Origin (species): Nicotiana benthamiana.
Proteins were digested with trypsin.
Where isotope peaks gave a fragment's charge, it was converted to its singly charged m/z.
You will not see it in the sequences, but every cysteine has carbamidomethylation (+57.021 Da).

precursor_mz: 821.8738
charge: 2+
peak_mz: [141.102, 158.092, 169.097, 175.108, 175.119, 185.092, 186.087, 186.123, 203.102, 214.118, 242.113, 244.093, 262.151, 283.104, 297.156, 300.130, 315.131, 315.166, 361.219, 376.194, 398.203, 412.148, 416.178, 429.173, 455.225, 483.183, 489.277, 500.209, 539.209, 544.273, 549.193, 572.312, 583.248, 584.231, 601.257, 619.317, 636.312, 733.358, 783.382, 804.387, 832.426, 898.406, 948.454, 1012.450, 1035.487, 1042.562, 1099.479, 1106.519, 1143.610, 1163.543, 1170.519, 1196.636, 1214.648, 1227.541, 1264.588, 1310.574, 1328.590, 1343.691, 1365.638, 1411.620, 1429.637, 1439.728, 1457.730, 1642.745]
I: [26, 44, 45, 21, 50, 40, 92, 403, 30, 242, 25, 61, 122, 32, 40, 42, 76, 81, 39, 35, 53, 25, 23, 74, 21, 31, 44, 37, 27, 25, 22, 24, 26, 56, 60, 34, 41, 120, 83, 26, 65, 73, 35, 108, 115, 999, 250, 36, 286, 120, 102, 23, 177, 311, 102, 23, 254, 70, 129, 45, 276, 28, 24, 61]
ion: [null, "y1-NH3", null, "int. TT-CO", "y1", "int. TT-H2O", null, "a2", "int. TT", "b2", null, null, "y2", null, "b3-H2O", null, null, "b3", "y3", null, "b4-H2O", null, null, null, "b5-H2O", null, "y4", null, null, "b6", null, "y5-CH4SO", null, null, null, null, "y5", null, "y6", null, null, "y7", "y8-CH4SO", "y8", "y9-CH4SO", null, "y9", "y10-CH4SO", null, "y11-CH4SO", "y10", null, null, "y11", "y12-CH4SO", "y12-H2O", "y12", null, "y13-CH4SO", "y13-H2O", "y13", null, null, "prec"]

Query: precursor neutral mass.
With 1.00728 as the proton mass, (m/z − 1.00728) × 2 = 1641.733 Da.

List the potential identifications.
1. NVTTGASNDFM[+15.9949]QVSR: 90%

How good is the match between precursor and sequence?
We calculate m/z 821.8781, so the error is -5.3 ppm.

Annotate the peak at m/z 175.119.
The ion at m/z 175.119 is y1, corresponding to the last residue (R), charge 1+.

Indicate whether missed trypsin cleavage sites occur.
No site was missed.

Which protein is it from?
ATP-dependent zinc metalloprotease FTSH, chloroplastic (FTSH, O82150, Nicotiana tabacum), residues 588 to 602 (shared; other genes: 6).